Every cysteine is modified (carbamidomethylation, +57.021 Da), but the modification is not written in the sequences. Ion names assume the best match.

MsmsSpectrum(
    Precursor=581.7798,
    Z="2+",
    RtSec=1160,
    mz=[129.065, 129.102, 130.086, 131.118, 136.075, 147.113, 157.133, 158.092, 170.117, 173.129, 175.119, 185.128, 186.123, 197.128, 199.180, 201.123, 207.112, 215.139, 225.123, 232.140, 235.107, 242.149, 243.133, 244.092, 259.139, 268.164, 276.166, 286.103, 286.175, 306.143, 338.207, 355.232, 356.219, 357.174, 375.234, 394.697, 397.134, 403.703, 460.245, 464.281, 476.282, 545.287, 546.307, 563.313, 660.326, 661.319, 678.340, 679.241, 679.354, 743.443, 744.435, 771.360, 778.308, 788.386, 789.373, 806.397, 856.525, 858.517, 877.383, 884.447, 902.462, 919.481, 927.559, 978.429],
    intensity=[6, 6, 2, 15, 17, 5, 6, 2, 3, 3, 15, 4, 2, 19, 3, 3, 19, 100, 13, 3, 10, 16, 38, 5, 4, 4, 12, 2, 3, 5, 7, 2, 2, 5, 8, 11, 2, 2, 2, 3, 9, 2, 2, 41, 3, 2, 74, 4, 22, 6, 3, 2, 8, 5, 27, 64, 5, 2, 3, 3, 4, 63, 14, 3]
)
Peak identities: 175.12 is y1 +R; 232.14 is y2 +G; 679.24 is y6; 778.31 is y7 +V; 877.38 is y8 +V; 978.43 is y9 +T; 185.13 is b2 +AL; 286.18 is b3 +T; 158.09 is y1-NH3; 268.16 is b3-H2O; 157.13 is a2
Potential peptides:
1. ALTVVGDCDGR (medium)
Measured neutral mass: 1161.545 Da

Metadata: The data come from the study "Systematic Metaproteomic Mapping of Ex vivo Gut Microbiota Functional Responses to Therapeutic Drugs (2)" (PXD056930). Sample conditions: organism: human gut metagenome; material: feces (ex vivo cultured gut microbiota). The peptides come from proteins digested with trypsin. The mass spectrometer used was Orbitrap Exploris 480, with HCD as the fragmentation method.